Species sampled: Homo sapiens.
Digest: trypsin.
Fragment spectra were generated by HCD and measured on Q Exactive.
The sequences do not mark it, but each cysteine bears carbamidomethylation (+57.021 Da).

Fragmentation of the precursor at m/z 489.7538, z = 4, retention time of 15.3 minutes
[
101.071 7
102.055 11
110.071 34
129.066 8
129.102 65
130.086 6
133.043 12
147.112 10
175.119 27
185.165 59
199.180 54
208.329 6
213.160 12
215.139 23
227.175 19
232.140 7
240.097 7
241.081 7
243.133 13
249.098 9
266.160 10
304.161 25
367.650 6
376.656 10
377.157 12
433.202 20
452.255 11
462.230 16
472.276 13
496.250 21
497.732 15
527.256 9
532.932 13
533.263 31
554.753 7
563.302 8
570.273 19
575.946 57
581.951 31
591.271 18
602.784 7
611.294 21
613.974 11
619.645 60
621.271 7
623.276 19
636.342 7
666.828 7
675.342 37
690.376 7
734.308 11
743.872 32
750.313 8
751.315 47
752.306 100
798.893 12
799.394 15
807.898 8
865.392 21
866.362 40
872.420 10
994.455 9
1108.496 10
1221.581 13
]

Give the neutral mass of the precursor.
1954.986 Da, from (m/z − 1.00728) × 4.

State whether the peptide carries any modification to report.
Yes. On the peptide: oxidation to kynurenine on W12.

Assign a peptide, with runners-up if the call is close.
VLEQHKLNKDQW[Trp->Kynurenin]EER - 0.90

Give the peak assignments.
imm. Q at 101.071, imm. E at 102.055, imm. H at 110.071, y1 at 175.119, a2 at 185.165, b2 at 213.160, LE-28 internal at 215.139, LE internal at 243.133, HK internal at 266.160, y2 at 304.161, y3 at 433.202, y11(3+) at 496.250, y7(2+) at 497.732, y8(2+) at 554.753, y13(3+) at 581.951, y9-17(2+) at 602.784, y9(2+) at 611.294, y14(3+) at 619.645, y4 at 623.276, y10-17(2+) at 666.828, y10(2+) at 675.342, y5-17 at 734.308, y11(2+) at 743.872, y12-18(2+) at 798.893, y12-17(2+) at 799.394, y12(2+) at 807.898, y6 at 866.362, y13(2+) at 872.420, y7 at 994.455, y8 at 1108.496, y9 at 1221.581

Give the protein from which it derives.
Moesin (MSN, P26038), residues 157 to 171.